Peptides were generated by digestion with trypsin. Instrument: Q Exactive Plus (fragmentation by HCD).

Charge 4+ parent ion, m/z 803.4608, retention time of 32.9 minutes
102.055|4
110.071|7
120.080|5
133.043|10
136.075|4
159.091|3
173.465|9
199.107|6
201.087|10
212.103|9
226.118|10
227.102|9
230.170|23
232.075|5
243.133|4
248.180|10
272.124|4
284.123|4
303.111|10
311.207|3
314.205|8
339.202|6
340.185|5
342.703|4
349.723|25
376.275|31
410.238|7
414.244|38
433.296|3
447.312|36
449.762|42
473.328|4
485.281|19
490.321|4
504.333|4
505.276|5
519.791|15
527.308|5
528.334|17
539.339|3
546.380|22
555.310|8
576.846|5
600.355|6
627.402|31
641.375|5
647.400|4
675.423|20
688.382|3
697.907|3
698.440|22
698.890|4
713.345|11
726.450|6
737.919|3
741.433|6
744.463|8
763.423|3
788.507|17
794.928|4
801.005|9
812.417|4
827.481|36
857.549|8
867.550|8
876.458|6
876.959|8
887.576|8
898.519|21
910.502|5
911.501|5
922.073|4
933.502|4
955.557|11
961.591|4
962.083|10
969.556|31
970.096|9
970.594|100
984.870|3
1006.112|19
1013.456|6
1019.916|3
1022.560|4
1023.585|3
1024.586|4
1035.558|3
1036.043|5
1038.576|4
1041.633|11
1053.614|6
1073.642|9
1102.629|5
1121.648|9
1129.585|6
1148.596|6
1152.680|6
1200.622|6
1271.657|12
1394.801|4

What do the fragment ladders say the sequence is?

Precursor m/z 803.4608, charge 4+, neutral mass 3209.814 Da.

y series read C-terminus first; origin at water plus a proton (19.018):
y1 376.275: +357.257 = K(+229.16)
y2 447.312: +71.037 = A
y3 546.380: +99.068 = V
y4 675.423: +129.043 = E
y5 788.507: +113.084 = L/I
y6 887.576: +99.069 = V
y7 1073.642: +186.066 = E(+57.02)
MH+ minus the last y ion: 2137.18 = residues left unassigned

Reading the b ions from the N-terminus, with a proton (1.007) as the start:
b ion 528.334: +527.327 = residues left unassigned
b ion 627.402: +99.068 = V
b ion 698.440: +71.038 = A
b ion 827.481: +129.041 = E
b ion 898.519: +71.038 = A
b ion 969.556: +71.037 = A
b ion 1129.585: +160.029 = C(+57.02)
b ion 1200.622: +71.037 = A
b ion 1271.657: +71.035 = A

Between the cleavages of b 1271.657 and y 1073.642, by the precursor mass: 866.53 = residues left unassigned

So far the sequence reads <gap 527.327>VAEAAC[Carbamidomethyl]AA<gap 866.53>E[Carbamidomethyl]VLEVAK[TMT6plex], with masses in place of the unread parts. Mass does not tell L from I, so L stands for either.

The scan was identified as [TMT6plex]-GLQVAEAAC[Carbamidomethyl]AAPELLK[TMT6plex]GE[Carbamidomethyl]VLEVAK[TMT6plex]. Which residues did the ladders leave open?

- [TMT6plex]-GLQ: calculated 527.327, observed 527.327
- PELLK[TMT6plex]G: calculated 866.543, observed 866.53
Total: 3209.830 Da calculated, 3209.814 Da from the precursor.

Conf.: 85%
Explained peaks:
- 970.59: y13²⁺
- 827.48: b6
- 447.31: y2
- 627.40: b4
- 376.28: y1
- 969.56: b8
- 230.17: intact tag
- 698.44: b5
- 546.38: y3
- 898.52: b7
- 675.42: y4
- 1006.11: y14²⁺
- 788.51: y5
- 528.33: b3
- 1271.66: b11
- 1041.63: y15²⁺
- 303.11: AAC[Carbamidomethyl] internal
- 201.09: AE internal
- 133.04: Imm-C(cam)
- 962.08: y13-NH3²⁺
- 1073.64: y7
- 801.01: y10²⁺
- 227.10: PE internal
- 1121.65: y16²⁺
- 867.55: PELLK[TMT6plex]G internal
- 744.46: y9²⁺
- 857.55: y11²⁺
- 887.58: y6
- 1200.62: b10
- 1129.59: b9
- 199.11: PE-CO internal
- 232.08: AC[Carbamidomethyl] internal
- 340.19: PEL internal
- 922.07: y12²⁺
- 647.40: y13³⁺
- 272.12: AEA internal
- 961.59: y13-H2O²⁺
- 243.13: EL internal
- 102.06: Imm-E